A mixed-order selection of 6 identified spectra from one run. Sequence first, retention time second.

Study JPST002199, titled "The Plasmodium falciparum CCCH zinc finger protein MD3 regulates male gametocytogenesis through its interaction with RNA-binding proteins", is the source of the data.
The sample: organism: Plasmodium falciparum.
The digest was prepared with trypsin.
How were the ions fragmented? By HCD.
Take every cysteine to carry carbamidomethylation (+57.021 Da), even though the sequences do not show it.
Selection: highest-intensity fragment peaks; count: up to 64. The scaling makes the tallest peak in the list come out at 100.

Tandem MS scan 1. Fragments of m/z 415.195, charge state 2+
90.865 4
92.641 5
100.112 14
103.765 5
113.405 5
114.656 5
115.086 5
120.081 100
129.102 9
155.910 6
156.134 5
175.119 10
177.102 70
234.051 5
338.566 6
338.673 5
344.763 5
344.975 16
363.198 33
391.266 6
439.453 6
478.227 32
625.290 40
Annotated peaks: 175.119 (y_1+ +R), 363.198 (y_3+ +ST), 478.227 (y_4+ +D), 625.290 (y_5+ +F), 177.102 (a_2+), 120.081 (imm(F))
Top candidate: GFFDSTR
Estimated confidence: 98%
Not ruled out: none
Recorded at 25.9 min

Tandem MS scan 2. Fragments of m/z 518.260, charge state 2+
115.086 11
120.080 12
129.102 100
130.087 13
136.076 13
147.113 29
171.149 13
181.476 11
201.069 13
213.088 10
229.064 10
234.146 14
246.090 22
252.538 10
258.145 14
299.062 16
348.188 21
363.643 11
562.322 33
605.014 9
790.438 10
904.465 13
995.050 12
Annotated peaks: 147.113 (y_1+ +K), 234.146 (y_2+ +S), 348.188 (y_3+ +N), 562.322 (y_5+ +TL), 790.438 (y_7+ +EV), 904.465 (y_8+ +N), 246.090 (b_2+ +MN), 129.102 (y_1-H2O+), 130.087 (y_1-NH3+), 229.064 (b_2-NH3+)
Top candidate: MNEVTLNSK
Estimated confidence: 99%
Not ruled out: none
Recorded at 20.1 min

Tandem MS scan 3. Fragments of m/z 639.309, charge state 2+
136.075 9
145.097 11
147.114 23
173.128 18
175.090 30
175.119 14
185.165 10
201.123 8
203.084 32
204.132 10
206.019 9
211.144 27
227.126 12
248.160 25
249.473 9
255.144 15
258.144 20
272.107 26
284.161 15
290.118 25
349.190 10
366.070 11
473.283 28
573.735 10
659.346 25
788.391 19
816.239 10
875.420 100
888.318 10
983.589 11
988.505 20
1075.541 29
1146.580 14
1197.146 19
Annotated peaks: 175.119 (y_1+ +R), 473.283 (y_4+ +NAI), 659.346 (y_6+ +AD), 788.391 (y_7+ +E), 875.420 (y_8+ +S), 988.505 (y_9+ +I), 1075.541 (y_10+ +S), 1146.580 (y_11+ +A), 203.084 (b_2+ +MA), 290.118 (b_3+ +S), 272.107 (b_3-H2O+), 175.090 (a_2+), 173.128 (internal SI-CO), 201.123 (internal SI)
Top candidate: MASISEADNAIR
Estimated confidence: 99%
Not ruled out: none
Recorded at 25.1 min

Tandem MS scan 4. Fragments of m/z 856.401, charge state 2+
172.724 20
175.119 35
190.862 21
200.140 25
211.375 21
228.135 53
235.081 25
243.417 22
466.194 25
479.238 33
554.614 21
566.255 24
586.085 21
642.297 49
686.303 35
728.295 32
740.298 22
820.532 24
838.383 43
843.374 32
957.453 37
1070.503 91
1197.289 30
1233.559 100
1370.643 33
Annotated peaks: 175.119 (y_1+ +R), 843.374 (y_6+), 1070.503 (y_8+ +NL), 1233.559 (y_9+ +Y), 1370.643 (y_10+ +H), 228.135 (b_2+ +NL), 479.238 (b_4+ +NH), 642.297 (b_5+ +Y), 200.140 (a_2+)
Top candidate: NLNHYNLNYNYNR
Estimated confidence: 99%
Not ruled out: none
Recorded at 23.8 min

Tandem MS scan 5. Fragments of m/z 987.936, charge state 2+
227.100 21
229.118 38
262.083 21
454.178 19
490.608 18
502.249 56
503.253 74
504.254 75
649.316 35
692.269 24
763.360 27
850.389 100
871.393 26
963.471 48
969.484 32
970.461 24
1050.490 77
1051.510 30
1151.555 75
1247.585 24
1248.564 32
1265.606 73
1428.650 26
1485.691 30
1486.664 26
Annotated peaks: 649.316 (y_6+), 763.360 (y_7+ +N), 850.389 (y_8+ +S), 963.471 (y_9+ +L), 1050.490 (y_10+ +S), 1151.555 (y_11+ +T), 1265.606 (y_12+ +N), 1428.650 (y_13+ +Y), 1485.691 (y_14+ +G), 229.118 (b_2+ +ID), 1247.585 (y_12-H2O+), 1248.564 (y_12-NH3+), 692.269 (b_6-H2O+), 262.083 (internal TC)
Top candidate: IDTCGYNTSLSNGNETTK
Estimated confidence: 99%
Not ruled out: none
Recorded at 21.9 min

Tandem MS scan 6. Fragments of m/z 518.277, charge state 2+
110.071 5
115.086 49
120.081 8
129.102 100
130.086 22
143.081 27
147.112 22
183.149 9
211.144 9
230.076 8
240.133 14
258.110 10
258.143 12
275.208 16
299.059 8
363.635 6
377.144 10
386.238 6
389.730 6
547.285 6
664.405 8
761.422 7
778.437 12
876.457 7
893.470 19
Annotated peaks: 147.112 (y_1+ +K), 275.208 (y_2+ +K), 664.405 (y_5+ +FLE), 778.437 (y_6+ +N), 389.730 (y_6++), 893.470 (y_7+ +D), 143.081 (b_2+ +AA), 258.110 (b_3+ +D), 129.102 (y_1-H2O+), 130.086 (y_1-NH3+), 386.238 (y_3-H2O+), 761.422 (y_6-NH3+), 876.457 (y_7-NH3+), 115.086 (a_2+), 230.076 (internal DN), 240.133 (internal EK-H2O), 258.143 (internal EK), 377.144 (internal DNF), 120.081 (imm(F))
Top candidate: AADNFLEKK
Estimated confidence: 99%
Not ruled out: none
Recorded at 19.9 min